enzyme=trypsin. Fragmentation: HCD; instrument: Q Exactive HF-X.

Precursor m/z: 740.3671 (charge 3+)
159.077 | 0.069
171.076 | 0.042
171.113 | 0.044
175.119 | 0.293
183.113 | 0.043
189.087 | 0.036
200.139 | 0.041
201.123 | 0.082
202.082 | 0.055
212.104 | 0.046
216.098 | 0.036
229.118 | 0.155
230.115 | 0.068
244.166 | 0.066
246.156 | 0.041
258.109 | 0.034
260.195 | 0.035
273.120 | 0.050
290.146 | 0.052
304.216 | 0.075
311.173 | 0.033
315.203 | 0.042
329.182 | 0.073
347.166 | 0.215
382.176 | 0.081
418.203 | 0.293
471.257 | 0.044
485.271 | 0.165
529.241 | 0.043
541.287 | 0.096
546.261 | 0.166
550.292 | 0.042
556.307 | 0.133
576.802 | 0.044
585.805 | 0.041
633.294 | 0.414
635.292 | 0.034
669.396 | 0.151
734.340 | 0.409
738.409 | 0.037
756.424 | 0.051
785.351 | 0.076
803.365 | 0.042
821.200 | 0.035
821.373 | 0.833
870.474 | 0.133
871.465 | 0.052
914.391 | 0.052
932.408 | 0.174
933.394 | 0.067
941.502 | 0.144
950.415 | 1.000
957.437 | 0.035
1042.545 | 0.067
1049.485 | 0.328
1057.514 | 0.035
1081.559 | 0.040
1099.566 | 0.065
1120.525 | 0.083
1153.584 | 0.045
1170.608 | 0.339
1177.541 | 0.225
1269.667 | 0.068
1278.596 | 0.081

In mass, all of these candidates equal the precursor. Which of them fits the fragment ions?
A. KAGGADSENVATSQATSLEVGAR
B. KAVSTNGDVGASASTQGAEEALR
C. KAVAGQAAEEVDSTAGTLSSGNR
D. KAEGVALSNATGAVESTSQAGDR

KAEGVALSNATGAVESTSQAGDR, option D.

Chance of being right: 0.99
Marked peaks: int TG (159.077), int ST-H2O (171.076), int VA (171.113), y1 (175.119), b2-NH3 (183.113), int ST (189.087), b2 (200.139), int LS (201.123), int SN (202.082), int ATG-H2O (212.104), int SQ (216.098), int VE (229.118), int ATG (230.115), int AEG (258.109), y2-NH3 (273.120), y2 (290.146), b3-H2O (311.173), b3 (329.182), y3 (347.166), y4 (418.203), b10 2+ (471.257), b5 (485.271), y5-NH3 (529.241), b12-H2O 2+ (541.287), y5 (546.261), b12 2+ (550.292), b6 (556.307), b13-H2O 2+ (576.802), b13 2+ (585.805), y6 (633.294), b7 (669.396), y7 (734.340), b8-H2O (738.409), b8 (756.424), y8-H2O (803.365), y8 (821.373), b9 (870.474), y9-H2O (932.408), y9-NH3 (933.394), b10 (941.502), y9 (950.415), b11 (1042.545), y10 (1049.485), b12-H2O (1081.559), b12 (1099.566), y11 (1120.525), b13-NH3 (1153.584), b13 (1170.608), y12 (1177.541), b14 (1269.667), y13 (1278.596)